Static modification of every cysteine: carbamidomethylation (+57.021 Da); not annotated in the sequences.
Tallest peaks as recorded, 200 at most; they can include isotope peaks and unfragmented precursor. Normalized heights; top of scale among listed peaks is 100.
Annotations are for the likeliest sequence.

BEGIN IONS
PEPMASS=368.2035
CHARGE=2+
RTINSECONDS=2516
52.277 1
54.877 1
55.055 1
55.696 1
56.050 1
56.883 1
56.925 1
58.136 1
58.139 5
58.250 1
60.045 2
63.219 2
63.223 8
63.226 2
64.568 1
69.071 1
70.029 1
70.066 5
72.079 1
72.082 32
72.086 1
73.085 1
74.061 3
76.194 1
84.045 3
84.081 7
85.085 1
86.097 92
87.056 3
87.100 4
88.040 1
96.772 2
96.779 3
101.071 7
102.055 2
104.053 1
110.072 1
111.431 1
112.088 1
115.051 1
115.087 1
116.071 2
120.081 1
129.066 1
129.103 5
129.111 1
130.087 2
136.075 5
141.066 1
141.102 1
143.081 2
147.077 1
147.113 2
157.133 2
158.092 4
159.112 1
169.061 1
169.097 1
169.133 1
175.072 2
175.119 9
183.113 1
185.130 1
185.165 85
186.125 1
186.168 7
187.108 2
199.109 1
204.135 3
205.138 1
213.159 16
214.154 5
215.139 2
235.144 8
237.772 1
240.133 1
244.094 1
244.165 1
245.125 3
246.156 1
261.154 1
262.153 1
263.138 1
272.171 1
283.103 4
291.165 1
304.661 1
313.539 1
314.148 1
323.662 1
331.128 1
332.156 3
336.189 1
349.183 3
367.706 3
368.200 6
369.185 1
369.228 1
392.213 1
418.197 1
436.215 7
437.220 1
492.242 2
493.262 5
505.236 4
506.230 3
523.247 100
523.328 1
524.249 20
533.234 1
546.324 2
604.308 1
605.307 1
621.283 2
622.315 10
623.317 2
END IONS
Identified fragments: y5 at 523.25, immonium L/I at 86.10, a2 at 185.17, immonium V at 72.08, y5 M+1 at 524.25, b2 at 213.16, y6 at 622.32, y1 at 175.12, a2 M+1 at 186.17, y4 at 436.22, y5-H2O at 505.24, y1-NH3 at 158.09, immonium L/I M+1 at 87.10, y2-NH3 at 245.13, y3 at 349.18, y3-NH3 at 332.16, y6 M+1 at 623.32, immonium S at 60.05, VS internal at 187.11, SS internal at 175.07, y6-H2O at 604.31, immonium V M+1 at 73.09, immonium R-NH3 at 112.09, VS-H2O internal at 169.10, y6-H2O M+1 at 605.31, y2 at 262.15, y4 M+1 at 437.22, SS-CO internal at 147.08, VS-CO internal at 159.11
Top candidate: LVSSSSR, very high
Modified residues: none
Calculated mass: 734.3923 Da
Precursor error: +0.2 ppm
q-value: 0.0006
Neutral mass: 734.392 Da
Stretches of unproven order: none

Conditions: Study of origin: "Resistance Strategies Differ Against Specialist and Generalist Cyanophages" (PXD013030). Recorded for this sample: organism: Synechococcus; treatment: cyanophage infection. Cleavage enzyme: trypsin. The fragmentation method was HCD, and the measurements were made on Q Exactive.